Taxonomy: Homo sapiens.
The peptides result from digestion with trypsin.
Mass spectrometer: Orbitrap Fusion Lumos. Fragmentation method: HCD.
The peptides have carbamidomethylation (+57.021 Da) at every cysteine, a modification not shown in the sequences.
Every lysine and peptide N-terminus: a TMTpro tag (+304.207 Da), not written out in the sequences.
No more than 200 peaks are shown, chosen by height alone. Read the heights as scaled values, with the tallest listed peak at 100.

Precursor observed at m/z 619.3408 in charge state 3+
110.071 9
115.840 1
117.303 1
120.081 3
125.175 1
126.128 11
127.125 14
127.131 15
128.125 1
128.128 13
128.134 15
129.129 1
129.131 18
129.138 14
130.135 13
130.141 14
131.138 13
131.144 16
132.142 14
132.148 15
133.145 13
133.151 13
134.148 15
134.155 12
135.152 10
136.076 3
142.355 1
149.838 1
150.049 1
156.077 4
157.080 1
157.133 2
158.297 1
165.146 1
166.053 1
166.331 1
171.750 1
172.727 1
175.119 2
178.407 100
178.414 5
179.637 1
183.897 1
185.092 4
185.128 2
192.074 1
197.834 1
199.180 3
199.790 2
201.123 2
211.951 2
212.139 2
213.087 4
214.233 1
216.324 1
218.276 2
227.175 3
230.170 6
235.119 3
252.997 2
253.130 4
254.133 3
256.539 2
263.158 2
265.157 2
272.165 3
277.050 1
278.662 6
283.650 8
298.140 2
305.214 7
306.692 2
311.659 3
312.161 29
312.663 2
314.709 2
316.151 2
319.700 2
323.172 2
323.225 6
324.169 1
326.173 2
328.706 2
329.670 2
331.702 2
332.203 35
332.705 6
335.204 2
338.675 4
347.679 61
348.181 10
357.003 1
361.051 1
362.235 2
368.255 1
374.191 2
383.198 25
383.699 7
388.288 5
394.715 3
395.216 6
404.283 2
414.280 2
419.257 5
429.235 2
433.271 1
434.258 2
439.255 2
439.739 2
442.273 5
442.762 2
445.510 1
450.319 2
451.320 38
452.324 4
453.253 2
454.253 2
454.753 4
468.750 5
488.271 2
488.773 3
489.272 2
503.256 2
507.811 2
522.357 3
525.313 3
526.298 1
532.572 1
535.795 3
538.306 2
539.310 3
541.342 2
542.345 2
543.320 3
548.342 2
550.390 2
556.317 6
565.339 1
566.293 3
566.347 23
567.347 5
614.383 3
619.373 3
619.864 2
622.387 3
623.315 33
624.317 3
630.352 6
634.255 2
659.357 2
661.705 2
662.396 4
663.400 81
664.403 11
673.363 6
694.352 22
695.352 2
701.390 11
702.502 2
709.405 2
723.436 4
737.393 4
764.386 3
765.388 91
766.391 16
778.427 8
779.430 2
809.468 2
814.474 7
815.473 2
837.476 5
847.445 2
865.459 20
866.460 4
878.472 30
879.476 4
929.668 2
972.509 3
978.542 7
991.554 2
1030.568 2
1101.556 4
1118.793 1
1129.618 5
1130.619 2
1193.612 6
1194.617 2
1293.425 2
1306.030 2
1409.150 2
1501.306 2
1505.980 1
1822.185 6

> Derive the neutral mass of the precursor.
Multiplying (m/z − 1.00728) by 3 gives a neutral mass of 1855.001 Da.

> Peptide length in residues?
13 residues long.

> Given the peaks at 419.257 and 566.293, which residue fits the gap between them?
Gap 147.036: methionine (M) with oxidation, residue mass 147.035.

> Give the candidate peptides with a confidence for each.
GGM[Oxidation]GAALLSDPDK, confident, 99%

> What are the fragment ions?
y(1) = 451.320 | y(2) = 566.347 | y(3) = 663.400 | y(3)^2 = 332.203 | y(4) = 778.427 | y(5) = 865.459 | y(6) = 978.542 | b(1) = 362.235 | b(2) = 419.257 | b(3) = 566.293 | b(4) = 623.315 | b(5) = 694.352 | b(6) = 765.388 | b(7) = 878.472 | b(8) = 991.554 | b(10) = 1193.612 | y(2)-H2O = 548.342 | y(5)-H2O = 847.445 | b(5)-CH4SO = 630.352 | b(6)-CH4SO = 701.390 | b(7)-CH4SO = 814.474 | b(10)-CH4SO = 1129.618 | a(6) = 737.393 | int. AL-CO = 157.133 | int. DP-CO = 185.092 | int. AL = 185.128 | int. LL-CO = 199.180 | int. LS = 201.123 | int. DP = 213.087 | int. LL = 227.175 | int. LSD-H2O = 298.140 | int. LSD = 316.151 | int. LLSD = 429.235 | tag ion = 305.214 | reporter ion = 126.128 | reporter ion = 127.125 | reporter ion = 127.131 | reporter ion = 128.125 | reporter ion = 128.128 | reporter ion = 128.134 | reporter ion = 129.129 | reporter ion = 129.131 | reporter ion = 129.138 | reporter ion = 130.135 | reporter ion = 130.141 | reporter ion = 131.138 | reporter ion = 131.144 | reporter ion = 132.142 | reporter ion = 132.148 | reporter ion = 133.145 | reporter ion = 133.151 | reporter ion = 134.148 | reporter ion = 134.155 | reporter ion = 135.152 | y(3)^2 M+1 = 332.705 | y(1) M+1 = 452.324 | y(2) M+1 = 567.347 | b(4) M+1 = 624.317 | y(3) M+1 = 664.403 | b(5) M+1 = 695.352 | b(6) M+1 = 766.391 | y(4) M+1 = 779.430 | b(7)-CH4SO M+1 = 815.473 | y(5) M+1 = 866.460 | b(7) M+1 = 879.476 | b(10)-CH4SO M+1 = 1130.619 | b(10) M+1 = 1194.617

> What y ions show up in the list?
y1, y2, y3, y4, y5 and y6.

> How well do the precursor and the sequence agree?
The m/z should be 619.3408 in theory, so the error is 0.0 ppm.

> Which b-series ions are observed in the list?
b1, b2, b3, b4, b5, b6, b7, b8 and b10.